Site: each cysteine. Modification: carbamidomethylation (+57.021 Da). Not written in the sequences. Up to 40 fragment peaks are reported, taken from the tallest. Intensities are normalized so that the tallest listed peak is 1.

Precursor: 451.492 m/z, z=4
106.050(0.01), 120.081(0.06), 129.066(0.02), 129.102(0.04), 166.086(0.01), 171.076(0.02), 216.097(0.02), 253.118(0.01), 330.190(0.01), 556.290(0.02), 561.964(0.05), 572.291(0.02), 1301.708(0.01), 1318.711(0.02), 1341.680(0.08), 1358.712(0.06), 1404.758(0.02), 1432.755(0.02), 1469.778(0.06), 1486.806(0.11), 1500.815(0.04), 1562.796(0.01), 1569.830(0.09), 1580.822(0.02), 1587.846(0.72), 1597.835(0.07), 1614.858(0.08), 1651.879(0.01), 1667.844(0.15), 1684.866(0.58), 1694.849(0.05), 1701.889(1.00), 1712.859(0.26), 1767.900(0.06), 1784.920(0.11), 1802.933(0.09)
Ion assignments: 106.05 = y1, 120.08 = F immonium, 216.10 = b2, 253.12 = y2, 1341.68 = y11-NH3, 1358.71 = y11, 1469.78 = y12-NH3, 1486.81 = y12, 1569.83 = y13-H2O, 1587.85 = y13, 1684.87 = y14-NH3, 1701.89 = y14, 1802.93 = p
What it could be:
  TNTKGKRRGTRYMFS [near certain]
Modifications: none | Molecular formula: C76H127N27O22S | Calculated monoisotopic mass: 1801.9370 Da | Share of listed intensity explained: 72% | Neutral mass: 1801.939 Da

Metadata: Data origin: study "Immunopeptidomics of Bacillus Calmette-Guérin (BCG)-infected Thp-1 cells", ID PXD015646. Conditions of this sample: organism: Homo sapiens infected with Mycobacterium bovis BCG; strain: THP-1; material: macrophage-like cells (PMA-differentiated); treatment: infection with BCG-GFP; extract: HLA class I-bound peptides (W6/32 immunoprecipitation); fraction: pooled odd HPLC fractions. These peptides were analyzed without prior protease digestion. Spectra were acquired on Orbitrap Fusion Lumos.